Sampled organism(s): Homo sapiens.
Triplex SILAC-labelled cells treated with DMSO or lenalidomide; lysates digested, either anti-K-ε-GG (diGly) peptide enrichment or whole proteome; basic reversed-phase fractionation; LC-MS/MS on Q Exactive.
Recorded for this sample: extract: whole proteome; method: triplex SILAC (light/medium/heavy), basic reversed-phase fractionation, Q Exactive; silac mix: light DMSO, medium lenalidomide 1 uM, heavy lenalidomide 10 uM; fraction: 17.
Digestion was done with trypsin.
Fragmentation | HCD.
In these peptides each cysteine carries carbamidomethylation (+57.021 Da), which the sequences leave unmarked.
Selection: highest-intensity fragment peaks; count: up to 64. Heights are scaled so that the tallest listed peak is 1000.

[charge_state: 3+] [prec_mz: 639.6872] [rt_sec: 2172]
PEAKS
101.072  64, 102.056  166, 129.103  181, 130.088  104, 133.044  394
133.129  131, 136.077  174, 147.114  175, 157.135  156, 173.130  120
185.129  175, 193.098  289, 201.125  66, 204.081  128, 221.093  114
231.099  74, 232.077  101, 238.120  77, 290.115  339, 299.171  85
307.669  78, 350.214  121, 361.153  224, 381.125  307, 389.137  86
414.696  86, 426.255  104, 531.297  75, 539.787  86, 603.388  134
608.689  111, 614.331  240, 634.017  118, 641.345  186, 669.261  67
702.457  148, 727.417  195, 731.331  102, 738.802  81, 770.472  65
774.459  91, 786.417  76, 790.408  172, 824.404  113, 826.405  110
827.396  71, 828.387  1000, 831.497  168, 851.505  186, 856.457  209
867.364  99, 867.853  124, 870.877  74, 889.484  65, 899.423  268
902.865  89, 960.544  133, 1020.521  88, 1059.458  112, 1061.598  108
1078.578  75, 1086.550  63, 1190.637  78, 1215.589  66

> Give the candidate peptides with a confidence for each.
LDRQTIETEEVNKTLK, 0.99

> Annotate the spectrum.
147.11 is y1; 603.39 is y5; 702.46 is y6; 831.50 is y7; 960.54 is y8; 1061.60 is y9; 531.30 is y9 2+; 1190.64 is y10; 614.33 is b5; 307.67 is b5 2+; 727.42 is b6; 856.46 is b7; 1086.55 is b9; 1215.59 is b10; 129.10 is y1-H2O; 130.09 is y1-NH3; 201.13 is a2; 634.02 is precursor-NH3 3+; 101.07 is Imm-Q; 102.06 is Imm-E